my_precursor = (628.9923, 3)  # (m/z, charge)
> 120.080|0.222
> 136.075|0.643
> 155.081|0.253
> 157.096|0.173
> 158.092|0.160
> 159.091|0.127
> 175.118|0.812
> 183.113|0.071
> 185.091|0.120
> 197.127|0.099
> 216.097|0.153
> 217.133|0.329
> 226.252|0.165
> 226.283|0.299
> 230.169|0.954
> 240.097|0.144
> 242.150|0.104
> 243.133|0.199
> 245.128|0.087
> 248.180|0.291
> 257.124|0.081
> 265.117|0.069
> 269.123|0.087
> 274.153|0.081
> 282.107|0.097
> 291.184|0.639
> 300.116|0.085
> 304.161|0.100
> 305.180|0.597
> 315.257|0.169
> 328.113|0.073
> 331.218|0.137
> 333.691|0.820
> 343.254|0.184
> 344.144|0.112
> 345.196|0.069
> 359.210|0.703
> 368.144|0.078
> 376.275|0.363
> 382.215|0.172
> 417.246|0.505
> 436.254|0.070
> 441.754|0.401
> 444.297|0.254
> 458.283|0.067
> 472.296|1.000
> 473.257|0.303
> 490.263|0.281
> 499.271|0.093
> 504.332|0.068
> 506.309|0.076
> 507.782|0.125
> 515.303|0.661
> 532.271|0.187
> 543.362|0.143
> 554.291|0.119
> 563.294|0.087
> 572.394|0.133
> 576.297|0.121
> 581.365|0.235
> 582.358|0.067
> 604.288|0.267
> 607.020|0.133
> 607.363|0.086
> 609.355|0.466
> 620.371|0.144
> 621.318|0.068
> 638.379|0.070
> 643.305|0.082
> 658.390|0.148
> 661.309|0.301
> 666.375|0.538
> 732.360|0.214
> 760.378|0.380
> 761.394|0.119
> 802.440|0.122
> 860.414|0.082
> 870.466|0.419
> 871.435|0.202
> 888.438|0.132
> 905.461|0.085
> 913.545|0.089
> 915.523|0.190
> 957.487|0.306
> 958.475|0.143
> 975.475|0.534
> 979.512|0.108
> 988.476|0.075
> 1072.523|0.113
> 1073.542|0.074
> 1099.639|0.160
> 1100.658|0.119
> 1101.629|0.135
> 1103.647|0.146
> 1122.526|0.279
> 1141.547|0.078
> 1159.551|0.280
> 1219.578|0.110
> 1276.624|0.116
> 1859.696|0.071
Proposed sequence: (tmt)-ELHGPFSQVEDLER, probability 99%
Modified residues: a TMT 6/10/11-plex tag on the N-terminus
Mass error: -1.6 ppm
Cleavages seen: 13 of 13
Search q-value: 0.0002
From protein: Kinesin-like protein KIF22 (KIF22, Q14807)
Location: 623-636
Protein's organism: Homo sapiens
Order taken from the database: none
Ions assigned: 120.080 (immonium F), 155.081 (int. GP), 158.092 (y1-NH3+), 175.118 (y1+), 216.097 (int. SQ), 217.133 (int. PF-CO), 230.169 (tag ion), 243.133 (int. LE), 245.128 (int. PF), 304.161 (y2+), 305.180 (b3++), 331.218 (a1+), 333.691 (b4++), 344.144 (int. VED), 359.210 (b1+), 382.215 (b5++), 417.246 (y3+), 444.297 (a2+), 472.296 (b2+), 490.263 (b7-H2O++), 499.271 (b7++), 532.271 (y4+), 554.291 (b8-H2O++), 563.294 (b8++), 581.365 (a3+), 609.355 (b3+), 638.379 (a4+), 643.305 (y5-H2O+), 661.309 (y5+), 666.375 (b4+), 760.378 (y6+), 888.438 (y7+), 975.475 (y8+), 979.512 (b7-H2O+), 1122.526 (y9+), 1219.578 (y10+), 1276.624 (y11+)

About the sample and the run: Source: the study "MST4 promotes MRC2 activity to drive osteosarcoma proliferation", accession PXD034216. In terms of species, the sample is from Homo sapiens. Conditions of this sample: strain: SaOS-2; material: osteosarcoma cells; tmt mix: MST4 overexpression and empty vector control, three replicates each. The sample was digested using trypsin. Run on Orbitrap Fusion, fragmented with HCD.